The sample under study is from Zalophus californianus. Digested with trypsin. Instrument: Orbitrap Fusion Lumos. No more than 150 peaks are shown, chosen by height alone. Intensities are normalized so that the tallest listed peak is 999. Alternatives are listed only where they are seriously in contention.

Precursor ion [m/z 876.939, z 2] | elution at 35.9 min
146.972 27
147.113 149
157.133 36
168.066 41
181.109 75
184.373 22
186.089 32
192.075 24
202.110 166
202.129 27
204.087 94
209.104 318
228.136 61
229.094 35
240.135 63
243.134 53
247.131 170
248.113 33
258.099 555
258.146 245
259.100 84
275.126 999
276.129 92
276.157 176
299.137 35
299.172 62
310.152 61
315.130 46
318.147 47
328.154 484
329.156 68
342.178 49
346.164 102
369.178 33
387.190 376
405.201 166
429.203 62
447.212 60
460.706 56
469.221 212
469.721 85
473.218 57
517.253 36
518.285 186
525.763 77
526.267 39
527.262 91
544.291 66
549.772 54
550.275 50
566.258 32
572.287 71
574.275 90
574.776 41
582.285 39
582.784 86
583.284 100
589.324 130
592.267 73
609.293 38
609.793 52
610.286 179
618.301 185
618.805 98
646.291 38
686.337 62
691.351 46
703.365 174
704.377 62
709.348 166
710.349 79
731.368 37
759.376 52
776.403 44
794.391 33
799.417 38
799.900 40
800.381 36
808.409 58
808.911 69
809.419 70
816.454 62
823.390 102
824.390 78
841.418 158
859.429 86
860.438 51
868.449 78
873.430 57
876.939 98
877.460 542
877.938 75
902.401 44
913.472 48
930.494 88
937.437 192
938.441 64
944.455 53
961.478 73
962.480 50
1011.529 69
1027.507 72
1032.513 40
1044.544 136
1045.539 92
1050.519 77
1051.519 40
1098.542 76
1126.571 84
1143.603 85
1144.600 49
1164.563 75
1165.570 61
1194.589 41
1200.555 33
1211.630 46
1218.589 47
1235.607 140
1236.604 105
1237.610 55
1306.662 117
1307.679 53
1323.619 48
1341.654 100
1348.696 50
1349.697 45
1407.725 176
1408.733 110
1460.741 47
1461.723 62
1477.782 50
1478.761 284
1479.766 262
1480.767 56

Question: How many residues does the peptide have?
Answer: 15 residues long.

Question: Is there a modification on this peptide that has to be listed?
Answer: No, there is none to report.

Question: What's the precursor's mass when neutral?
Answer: 1751.863 Da, from (m/z − 1.00728) × 2.

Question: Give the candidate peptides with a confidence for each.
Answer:
  HHATYVNNLNAIEEK (confident, 99%)

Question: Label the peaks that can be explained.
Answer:
ion	m/z
y1+	147.11
internal-HA-CO	181.11
internal-NA	186.09
internal-HA	209.10
internal-NL	228.14
internal-NN	229.09
internal-IE	243.13
a2+	247.13
y2-H2O+	258.15
b2+	275.13
b2+ iso1	276.13
y2+	276.16
internal-LNA	299.17
internal-HAT	310.15
b3-H2O+	328.15
b3-H2O+ iso1	329.16
internal-NNL	342.18
b3+	346.16
y3-H2O+	387.19
y3+	405.20
b4-H2O+	429.20
b4+	447.21
b8-NH3++	460.71
b8++	469.22
b8++ iso1	469.72
internal-HATY	473.22
b9-NH3++	517.25
y4+	518.29
b9++	525.76
b9++ iso1	526.27
b10-NH3++	574.28
b10-NH3++ iso1	574.78
a5+	582.29
b10++	582.78
b10++ iso1	583.28
y5+	589.32
b5-H2O+	592.27
b11-H2O++	609.29
b11-NH3++	609.79
b5+	610.29
b11++	618.30
b11++ iso1	618.81
y6-NH3+	686.34
y6+	703.37
b6+	709.35
b6+ iso1	710.35
y13-NH3++	731.37
y7-NH3+	799.42
y14-NH3++	799.90
y14++	808.41
y14++ iso1	808.91
y14++ iso2	809.42
y7+	816.45
b7+	823.39
b7+ iso1	824.39
prec++	876.94
y8-NH3+	913.47
y8+	930.49
b8+	937.44
b8+ iso1	938.44
y9-NH3+	1027.51
b9-H2O+	1032.51
y9+	1044.54
y9+ iso1	1045.54
b9+	1050.52
b9+ iso1	1051.52
y10-NH3+	1126.57
y10+	1143.60
y10+ iso1	1144.60
b10+	1164.56
b10+ iso1	1165.57
b11-NH3+	1218.59
b11+	1235.61
b11+ iso1	1236.60
b11+ iso2	1237.61
y11+	1306.66
b12+	1348.70
b12+ iso1	1349.70
y12+	1407.73
y12+ iso1	1408.73
y13-H2O+	1460.74
y13-NH3+	1461.72
y13+	1478.76
y13+ iso1	1479.77
y13+ iso2	1480.77

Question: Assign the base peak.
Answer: The m/z 275.126 peak is b2+, meaning the first 2 residues (HH), charge 1+.